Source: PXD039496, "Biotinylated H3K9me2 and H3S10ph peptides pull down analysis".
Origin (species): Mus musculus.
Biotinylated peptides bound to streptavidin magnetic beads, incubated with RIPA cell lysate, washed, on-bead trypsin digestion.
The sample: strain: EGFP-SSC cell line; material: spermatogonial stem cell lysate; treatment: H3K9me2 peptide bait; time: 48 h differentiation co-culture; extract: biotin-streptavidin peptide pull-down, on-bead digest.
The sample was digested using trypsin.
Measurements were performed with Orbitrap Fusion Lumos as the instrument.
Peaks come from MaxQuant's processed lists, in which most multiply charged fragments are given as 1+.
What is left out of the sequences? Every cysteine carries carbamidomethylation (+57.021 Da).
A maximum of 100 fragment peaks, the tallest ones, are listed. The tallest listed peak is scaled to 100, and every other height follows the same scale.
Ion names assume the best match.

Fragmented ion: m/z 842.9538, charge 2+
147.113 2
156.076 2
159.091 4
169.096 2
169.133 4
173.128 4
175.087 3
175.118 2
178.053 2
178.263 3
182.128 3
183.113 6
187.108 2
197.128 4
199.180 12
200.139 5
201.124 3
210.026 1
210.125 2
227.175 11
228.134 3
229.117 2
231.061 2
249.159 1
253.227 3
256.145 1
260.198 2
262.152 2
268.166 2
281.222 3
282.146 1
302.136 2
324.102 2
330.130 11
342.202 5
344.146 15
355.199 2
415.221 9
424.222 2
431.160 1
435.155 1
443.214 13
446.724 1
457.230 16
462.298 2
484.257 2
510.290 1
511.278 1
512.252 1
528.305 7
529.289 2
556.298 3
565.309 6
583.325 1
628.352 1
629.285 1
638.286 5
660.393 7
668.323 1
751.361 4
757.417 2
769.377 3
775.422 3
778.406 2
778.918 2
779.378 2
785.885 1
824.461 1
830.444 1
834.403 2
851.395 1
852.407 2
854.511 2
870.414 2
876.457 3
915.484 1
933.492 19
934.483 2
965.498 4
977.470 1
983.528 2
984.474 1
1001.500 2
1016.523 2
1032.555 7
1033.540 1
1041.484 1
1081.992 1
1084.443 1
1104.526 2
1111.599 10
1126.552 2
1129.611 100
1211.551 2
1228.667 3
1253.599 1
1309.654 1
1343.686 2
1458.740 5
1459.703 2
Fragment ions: 147.113 is y1 +K, 260.198 is y2 +L, 462.298 is y4 +TT, 660.393 is y6 +PT, 775.422 is y7 +S(+27.99), 876.457 is y8 +T, 933.492 is y9 +G, 1032.555 is y10 +V, 1129.611 is y11 +P, 565.309 is y11^2, 1228.667 is y12 +V, 1458.740 is y14 +DD, 227.175 is b2 +IL, 342.202 is b3 +D, 457.230 is b4 +D, 556.298 is b5 +V, 757.417 is y7-H2O, 915.484 is y9-H2O, 1111.599 is y11-H2O, 199.180 is a2, 528.305 is a5, 169.133 is VP-CO internal, 197.128 is VP internal, 201.124 is LD-CO internal, 229.117 is LD internal, 231.061 is DD internal, 330.130 is DDV internal, 344.146 is LDD internal, 355.199 is PVGT internal, 443.214 is LDDV internal
Candidates:
  ILDDVPVGTS(+27.99)PTTTLK | highly likely
Chemical formula: C74H125N17O27 | Precursor error: -0.0 ppm | Matched intensity: 65% | Bonds covered: 12 of 15 | From protein: Protein RRP5 homolog (Pdcd11, Q6NS46) | Location: 1079-1094 | Stretches of unproven order: P11-T12